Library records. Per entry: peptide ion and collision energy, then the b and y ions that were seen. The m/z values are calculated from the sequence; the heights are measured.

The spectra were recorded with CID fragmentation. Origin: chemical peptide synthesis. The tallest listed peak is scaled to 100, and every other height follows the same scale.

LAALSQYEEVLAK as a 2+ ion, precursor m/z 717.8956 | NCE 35
218.1499=2 y2
256.1656=13 b3
331.2340=8 y3
369.2496=8 b4
430.3024=6 y4
456.2816=10 b5
490.2584=1 y8++
533.7744=5 y9++
559.3450=6 y5
584.3402=10 b6
590.3164=21 y10++
625.8350=56 y11++
661.3535=12 y12++
688.3876=15 y6
747.4036=4 b7
851.4509=56 y7
876.4462=3 b8
979.5095=63 y8
1005.4888=4 b9
1066.5415=100 y9
1104.5571=10 b10
1179.6256=22 y10
1217.6412=6 b11
1250.6627=11 y11
1288.6783=6 b12
1321.6998=1 y12